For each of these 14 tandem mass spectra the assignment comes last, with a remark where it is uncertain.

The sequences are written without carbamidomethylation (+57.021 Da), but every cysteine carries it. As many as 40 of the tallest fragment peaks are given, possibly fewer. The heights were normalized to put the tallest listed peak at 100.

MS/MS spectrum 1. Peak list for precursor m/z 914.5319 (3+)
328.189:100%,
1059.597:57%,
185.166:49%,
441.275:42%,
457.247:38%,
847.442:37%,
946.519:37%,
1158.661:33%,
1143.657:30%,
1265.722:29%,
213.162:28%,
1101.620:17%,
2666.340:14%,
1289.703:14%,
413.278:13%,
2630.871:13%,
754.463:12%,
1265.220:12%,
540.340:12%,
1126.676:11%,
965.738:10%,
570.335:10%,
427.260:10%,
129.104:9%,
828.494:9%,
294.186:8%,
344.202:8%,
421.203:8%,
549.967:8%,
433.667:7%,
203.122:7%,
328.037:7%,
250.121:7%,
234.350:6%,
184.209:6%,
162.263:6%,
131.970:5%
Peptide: IVDLVSELKKDVLMVLVNYIYFK - 99%
Chemical formula: C131H213N27O34S | Error: +9.1 ppm | Order not fixed by the main ion series: I1-V2, S6-L13, N18-Y19, F22-K23
Annotated peaks:
294.186 y2
457.247 y3
570.335 y4
847.442 y6
946.519 y7
1059.597 y8
1158.661 y9
1289.703 y10
1101.620 y18(2+)
1265.220 y21(2+)
213.162 b2
328.189 b3
441.275 b4
540.340 b5
129.104 y1-H2O
185.166 a2
413.278 a4
344.202 int(VLM)
427.260 int(VDLV)
1265.722 y21(2+) isotope

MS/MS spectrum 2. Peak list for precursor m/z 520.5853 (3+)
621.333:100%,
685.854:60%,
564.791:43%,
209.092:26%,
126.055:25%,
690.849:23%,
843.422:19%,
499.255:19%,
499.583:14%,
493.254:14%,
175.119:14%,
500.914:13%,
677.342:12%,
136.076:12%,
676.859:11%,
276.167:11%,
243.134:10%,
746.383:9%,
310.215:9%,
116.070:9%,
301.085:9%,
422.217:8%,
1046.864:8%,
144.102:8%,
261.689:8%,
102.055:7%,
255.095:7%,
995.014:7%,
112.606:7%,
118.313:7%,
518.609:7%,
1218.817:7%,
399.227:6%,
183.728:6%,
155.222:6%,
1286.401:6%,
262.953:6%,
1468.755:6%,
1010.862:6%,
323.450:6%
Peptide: [Acetyl]-M[Oxidation]ELERPGGNEITR - 99%
Chemical formula: C63H106N20O24S | Error: -4.4 ppm | Order not fixed by the main ion series: E4-R5, G7-I11
Annotated peaks:
175.119 y1
276.167 y2
746.383 y7
843.422 y8
422.217 y8(2+)
564.791 y10(2+)
621.333 y11(2+)
685.854 y12(2+)
676.859 y12-H2O(2+)
677.342 y12-NH3(2+)
255.095 b2-CH4SO
301.085 b2-H2O
499.255 p-CH4SO(3+)
243.134 int(EL)
102.055 imm(E)

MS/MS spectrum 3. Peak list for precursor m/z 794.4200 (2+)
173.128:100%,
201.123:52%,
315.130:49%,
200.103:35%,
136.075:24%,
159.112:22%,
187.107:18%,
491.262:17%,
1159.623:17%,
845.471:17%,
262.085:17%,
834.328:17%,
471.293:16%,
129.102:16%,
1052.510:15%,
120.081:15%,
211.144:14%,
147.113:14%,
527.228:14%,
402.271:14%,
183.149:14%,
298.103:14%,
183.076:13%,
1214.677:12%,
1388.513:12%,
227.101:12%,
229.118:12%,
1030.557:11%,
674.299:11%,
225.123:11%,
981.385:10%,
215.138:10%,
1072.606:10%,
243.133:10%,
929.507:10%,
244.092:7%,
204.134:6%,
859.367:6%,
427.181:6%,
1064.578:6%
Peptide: AQDLSNLENTVAALK at M+1 - 90%
Chemical formula: C67H115N19O25 | Order not fixed by the main ion series: A1-Q2, N6-L7, E8-V11, A12-L14
Annotated peaks:
147.113 y1
402.271 y4
845.471 y8
1072.606 y10
1159.623 y11
200.103 b2
315.130 b3
129.102 y1-H2O
183.076 b2-NH3
298.103 b3-NH3

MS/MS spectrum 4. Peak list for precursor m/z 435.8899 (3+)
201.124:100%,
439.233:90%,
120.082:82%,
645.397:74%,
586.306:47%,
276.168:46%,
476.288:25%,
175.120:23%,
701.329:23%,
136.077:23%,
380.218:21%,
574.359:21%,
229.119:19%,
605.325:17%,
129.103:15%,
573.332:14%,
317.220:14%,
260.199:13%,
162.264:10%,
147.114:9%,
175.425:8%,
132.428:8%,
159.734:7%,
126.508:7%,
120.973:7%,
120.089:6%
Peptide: KAYLEDFYTR - 99%
Chemical formula: C61H88N14O18 | Error: +5.9 ppm | Order not fixed by the main ion series: K1-L4
Annotated peaks:
175.120 y1
276.168 y2
439.233 y3
586.306 y4
701.329 y5
476.288 b4
605.325 b5
120.082 imm(F)
136.077 imm(Y)

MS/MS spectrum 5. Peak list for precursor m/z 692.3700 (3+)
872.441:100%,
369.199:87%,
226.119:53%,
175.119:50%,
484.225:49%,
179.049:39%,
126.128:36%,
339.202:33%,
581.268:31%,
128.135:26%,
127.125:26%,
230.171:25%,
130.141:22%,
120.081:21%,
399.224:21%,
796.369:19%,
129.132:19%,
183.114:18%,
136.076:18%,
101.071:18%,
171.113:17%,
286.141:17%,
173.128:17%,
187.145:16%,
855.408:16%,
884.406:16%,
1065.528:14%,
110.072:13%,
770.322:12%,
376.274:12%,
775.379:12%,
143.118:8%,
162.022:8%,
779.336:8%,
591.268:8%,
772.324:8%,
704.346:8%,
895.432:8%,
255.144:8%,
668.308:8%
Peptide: VTDPQLLELGLVQSPDGHR at M+1 - 90%
Chemical formula: C90H148N26O30 | Order not fixed by the main ion series: V1-L9, G10-L11, G17-H18
Annotated peaks:
175.119 y1
369.199 y3
484.225 y4
581.268 y5
668.308 y6
796.369 y7
895.432 y8
1065.528 y10
779.336 y7-NH3
183.114 b2-H2O
173.128 a2
339.202 int(PQL)
101.071 imm(Q)
110.072 imm(H)

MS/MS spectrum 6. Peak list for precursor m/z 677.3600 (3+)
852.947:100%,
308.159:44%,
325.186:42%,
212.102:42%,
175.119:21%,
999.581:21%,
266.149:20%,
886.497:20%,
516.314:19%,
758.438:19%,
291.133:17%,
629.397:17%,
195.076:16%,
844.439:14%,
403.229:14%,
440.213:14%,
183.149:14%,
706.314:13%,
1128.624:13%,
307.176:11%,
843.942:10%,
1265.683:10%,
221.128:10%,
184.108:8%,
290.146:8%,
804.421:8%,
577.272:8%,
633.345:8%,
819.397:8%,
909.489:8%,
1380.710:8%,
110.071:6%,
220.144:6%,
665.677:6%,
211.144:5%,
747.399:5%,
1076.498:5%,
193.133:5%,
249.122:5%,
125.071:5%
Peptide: NPLPNIDHELQELLIDR at M+1 - 90%
Chemical formula: C89H145N25O29 | Order not fixed by the main ion series: N1-P2
Annotated peaks:
175.119 y1
290.146 y2
403.229 y3
516.314 y4
629.397 y5
758.438 y6
886.497 y7
999.581 y8
1128.624 y9
1265.683 y10
633.345 y10(2+)
1380.710 y11
747.399 y12(2+)
804.421 y13(2+)
852.947 y14(2+)
909.489 y15(2+)
212.102 b2
325.186 b3
843.942 y14-H2O(2+)
844.439 y14-NH3(2+)
195.076 b2-NH3
307.176 b3-H2O
308.159 b3-NH3
184.108 a2
183.149 int(PL-CO)
211.144 int(PL)
440.213 int(PNID)
577.272 int(PNIDH)
706.314 int(PNIDHE)
110.071 imm(H)

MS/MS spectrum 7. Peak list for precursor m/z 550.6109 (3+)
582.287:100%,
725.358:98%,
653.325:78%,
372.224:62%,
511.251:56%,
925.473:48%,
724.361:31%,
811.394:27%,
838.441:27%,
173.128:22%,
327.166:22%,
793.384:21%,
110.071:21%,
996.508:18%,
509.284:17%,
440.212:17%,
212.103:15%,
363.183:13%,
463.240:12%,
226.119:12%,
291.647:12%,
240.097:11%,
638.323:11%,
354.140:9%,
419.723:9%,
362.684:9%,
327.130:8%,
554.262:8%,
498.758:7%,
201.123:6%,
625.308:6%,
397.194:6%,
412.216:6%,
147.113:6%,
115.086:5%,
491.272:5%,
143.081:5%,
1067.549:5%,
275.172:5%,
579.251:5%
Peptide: [Gln->pyro-Glu]-QESLAAAASISEHPQK - 99%
Chemical formula: C70H112N20O26 | Error: +3.2 ppm | Order not fixed by the main ion series: Q1-A6
Annotated peaks:
147.113 y1
275.172 y2
372.224 y3
509.284 y4
638.323 y5
363.183 y6(2+)
838.441 y7
419.723 y7(2+)
463.240 y8(2+)
996.508 y9
498.758 y9(2+)
1067.549 y10
491.272 y4-H2O
115.086 int(AA-CO)
143.081 int(AA)
173.128 int(SL-CO)
201.123 int(SL)
226.119 int(PQ)
354.140 int(SEH)
110.071 imm(H)

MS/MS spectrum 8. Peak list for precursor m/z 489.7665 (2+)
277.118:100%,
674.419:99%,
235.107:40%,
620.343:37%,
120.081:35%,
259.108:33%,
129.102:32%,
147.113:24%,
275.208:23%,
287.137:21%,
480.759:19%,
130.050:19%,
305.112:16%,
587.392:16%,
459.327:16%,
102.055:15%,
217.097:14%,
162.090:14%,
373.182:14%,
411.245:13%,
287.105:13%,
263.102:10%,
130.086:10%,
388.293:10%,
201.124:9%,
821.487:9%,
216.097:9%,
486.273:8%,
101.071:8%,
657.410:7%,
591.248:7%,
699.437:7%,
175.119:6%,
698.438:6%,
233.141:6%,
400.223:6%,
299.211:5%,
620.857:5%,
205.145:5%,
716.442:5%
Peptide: [Acetyl]-DFSQALKK - 99%
Chemical formula: C44H71N11O14 | Error: +0.3 ppm | Order not fixed by the main ion series: none
Annotated peaks:
147.113 y1
275.208 y2
388.293 y3
459.327 y4
587.392 y5
674.419 y6
821.487 y7
411.245 y7(2+)
305.112 b2
591.248 b5
129.102 y1-H2O
130.086 y1-NH3
287.105 b2-H2O
130.050 a1
277.118 a2
480.759 p-H2O(2+)
216.097 int(SQ)
217.097 int(FS-H2O)
235.107 int(FS)
287.137 int(SQA)
101.071 imm(Q)
120.081 imm(F)

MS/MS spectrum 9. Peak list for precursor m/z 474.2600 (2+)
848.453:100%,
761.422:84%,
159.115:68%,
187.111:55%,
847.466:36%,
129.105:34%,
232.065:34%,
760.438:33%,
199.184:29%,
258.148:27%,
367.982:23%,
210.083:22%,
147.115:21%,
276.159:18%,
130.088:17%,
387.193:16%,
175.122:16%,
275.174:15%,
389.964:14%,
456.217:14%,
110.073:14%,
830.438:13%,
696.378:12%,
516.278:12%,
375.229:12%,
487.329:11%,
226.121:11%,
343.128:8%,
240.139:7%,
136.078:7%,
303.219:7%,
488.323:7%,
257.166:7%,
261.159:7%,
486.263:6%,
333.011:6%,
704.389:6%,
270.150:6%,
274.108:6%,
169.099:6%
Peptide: VSGSELVQ[Deamidated]K - 99%
Chemical formula: C40H70N10O16 | Error: +8.8 ppm | Order not fixed by the main ion series: S4-L6
Annotated peaks:
147.115 y1
276.159 y2
375.229 y3
704.389 y6
761.422 y7
848.453 y8
187.111 b2
129.105 y1-H2O
130.088 y1-NH3
258.148 y2-H2O
830.438 y8-H2O
169.099 b2-H2O
226.121 b3-H2O
159.115 a2
274.108 int(GSE)
387.193 int(GSEL)

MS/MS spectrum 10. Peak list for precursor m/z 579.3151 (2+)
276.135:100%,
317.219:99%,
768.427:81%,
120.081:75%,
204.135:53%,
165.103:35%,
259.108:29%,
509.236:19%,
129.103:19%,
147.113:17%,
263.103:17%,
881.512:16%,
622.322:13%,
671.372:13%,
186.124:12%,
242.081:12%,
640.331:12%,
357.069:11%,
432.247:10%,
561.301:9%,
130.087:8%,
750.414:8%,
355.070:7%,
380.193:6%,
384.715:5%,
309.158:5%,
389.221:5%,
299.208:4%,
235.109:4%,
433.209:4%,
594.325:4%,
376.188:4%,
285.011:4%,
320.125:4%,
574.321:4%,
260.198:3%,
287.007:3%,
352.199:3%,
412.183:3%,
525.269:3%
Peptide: FQIPPNAELK at M+1 - 90%
Chemical formula: C54H85N13O15 | Order not fixed by the main ion series: F1-Q2, N6-E8
Annotated peaks:
147.113 y1
260.198 y2
574.321 y5
671.372 y6
768.427 y7
384.715 y7(2+)
881.512 y8
276.135 b2
389.221 b3
129.103 y1-H2O
130.087 y1-NH3
750.414 y7-H2O
259.108 b2-NH3
309.158 int(PPN)
380.193 int(PPNA)
412.183 int(PNAE)
509.236 int(PPNAE)
525.269 int(PNAEL)
622.322 int(PPNAEL)
120.081 imm(F)

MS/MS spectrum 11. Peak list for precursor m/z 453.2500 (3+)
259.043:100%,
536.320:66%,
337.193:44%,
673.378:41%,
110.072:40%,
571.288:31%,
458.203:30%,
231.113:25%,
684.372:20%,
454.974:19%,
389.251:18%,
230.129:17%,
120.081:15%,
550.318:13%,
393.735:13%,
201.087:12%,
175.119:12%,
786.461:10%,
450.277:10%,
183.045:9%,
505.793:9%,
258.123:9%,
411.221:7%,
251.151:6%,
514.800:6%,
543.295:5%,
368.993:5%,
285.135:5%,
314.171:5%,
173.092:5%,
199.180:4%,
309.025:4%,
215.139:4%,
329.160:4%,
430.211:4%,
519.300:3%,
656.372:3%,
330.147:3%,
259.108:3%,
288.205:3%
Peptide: [Gln->pyro-Glu]-QFAEILHFTLR - 99%
Chemical formula: C65H96N16O16 | Error: +6.7 ppm | Order not fixed by the main ion series: Q1-F2
Annotated peaks:
175.119 y1
288.205 y2
389.251 y3
536.320 y4
673.378 y5
337.193 y5(2+)
786.461 y6
393.735 y6(2+)
450.277 y7(2+)
514.800 y8(2+)
550.318 y9(2+)
259.108 b2
330.147 b3
505.793 y8-H2O(2+)
231.113 a2
173.092 int(AE-CO)
201.087 int(AE)
215.139 int(TL)
251.151 int(LH)
285.135 int(HF)
314.171 int(AEI)
110.072 imm(H)
120.081 imm(F)

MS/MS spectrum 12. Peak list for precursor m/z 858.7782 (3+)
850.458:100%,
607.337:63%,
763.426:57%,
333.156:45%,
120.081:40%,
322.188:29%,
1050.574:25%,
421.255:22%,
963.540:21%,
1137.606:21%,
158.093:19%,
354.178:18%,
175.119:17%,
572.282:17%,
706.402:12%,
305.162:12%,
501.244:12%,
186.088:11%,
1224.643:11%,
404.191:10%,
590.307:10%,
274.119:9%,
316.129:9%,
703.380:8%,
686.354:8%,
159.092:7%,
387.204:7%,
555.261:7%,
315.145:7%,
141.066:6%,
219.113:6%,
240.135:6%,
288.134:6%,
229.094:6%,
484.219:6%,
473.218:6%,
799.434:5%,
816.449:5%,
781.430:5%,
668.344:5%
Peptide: NAFASVILFGTNNSSSISGVWVFR at M+1 - 90%
Chemical formula: C118H177N31O34 | Order not fixed by the main ion series: N1-A2, S5-I7, L8-F9, G10-N13, S16-I17
Annotated peaks:
175.119 y1
322.188 y2
421.255 y3
607.337 y4
706.402 y5
763.426 y6
850.458 y7
1050.574 y9
1137.606 y10
1224.643 y11
186.088 b2
333.156 b3
404.191 b4
703.380 b7
963.540 b9
590.307 y4-NH3
315.145 b3-H2O
316.129 b3-NH3
473.218 b5-H2O
572.282 b6-H2O
686.354 b7-NH3
799.434 b8-NH3
158.093 a2
305.162 a3
219.113 int(AF)
229.094 int(NN)
120.081 imm(F)
159.092 imm(W)

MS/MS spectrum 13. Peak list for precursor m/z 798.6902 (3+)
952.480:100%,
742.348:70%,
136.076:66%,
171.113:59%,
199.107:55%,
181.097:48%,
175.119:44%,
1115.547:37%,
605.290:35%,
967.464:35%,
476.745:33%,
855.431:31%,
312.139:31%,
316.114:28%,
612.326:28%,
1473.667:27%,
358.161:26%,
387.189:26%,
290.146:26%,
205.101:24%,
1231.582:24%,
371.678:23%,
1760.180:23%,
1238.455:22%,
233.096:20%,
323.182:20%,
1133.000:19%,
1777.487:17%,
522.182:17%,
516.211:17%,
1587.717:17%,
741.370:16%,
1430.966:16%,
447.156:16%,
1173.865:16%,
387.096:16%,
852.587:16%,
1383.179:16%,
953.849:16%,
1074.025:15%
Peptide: PTMADELYN[Deamidated]QDYPIHSVEDR - 65%; else PTMADELYNQ[Deamidated]DYPIHSVEDR - 30%
Same sequence; the site is what is uncertain.
Annotated peaks under the best match:
175.119 y1
290.146 y2
605.290 y5
742.348 y6
371.678 y6(2+)
855.431 y7
952.480 y8
476.745 y8(2+)
1115.547 y9
1473.667 y12
199.107 b2
516.211 b5
181.097 b2-H2O
312.139 b3-H2O
171.113 a2
205.101 int(TM-CO)
233.096 int(TM)
316.114 int(ADE)
358.161 int(DEL)
447.156 int(MADE)
522.182 int(YN[Deamidated]QD)
136.076 imm(Y)

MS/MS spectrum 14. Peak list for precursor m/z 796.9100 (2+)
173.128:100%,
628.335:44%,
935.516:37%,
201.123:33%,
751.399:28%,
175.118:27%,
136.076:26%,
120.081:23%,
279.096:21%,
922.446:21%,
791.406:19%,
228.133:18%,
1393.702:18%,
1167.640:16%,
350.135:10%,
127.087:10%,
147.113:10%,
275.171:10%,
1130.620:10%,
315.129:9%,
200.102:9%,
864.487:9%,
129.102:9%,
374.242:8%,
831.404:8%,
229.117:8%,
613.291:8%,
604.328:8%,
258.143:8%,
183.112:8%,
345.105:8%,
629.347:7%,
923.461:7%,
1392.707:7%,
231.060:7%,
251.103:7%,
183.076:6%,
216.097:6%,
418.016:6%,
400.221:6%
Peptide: SIN[Deamidated]DNIAIFTEVQK - 60%; else SINDN[Deamidated]IAIFTEVQK - 40%
Same sequence; the site is what is uncertain.
Annotated peaks under the best match:
147.113 y1
275.171 y2
374.242 y3
604.328 y5
751.399 y6
864.487 y7
935.516 y8
1392.707 y12
201.123 b2
129.102 y1-H2O
258.143 y2-NH3
183.112 b2-H2O
173.128 a2
228.133 int(NI)
229.117 int(IN[Deamidated])
231.060 int(N[Deamidated]D)
345.105 int(N[Deamidated]DN)
120.081 imm(F)

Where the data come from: The sample under study is from Homo sapiens. Proteins were cut into peptides with trypsin. Fragmentation mode: HCD.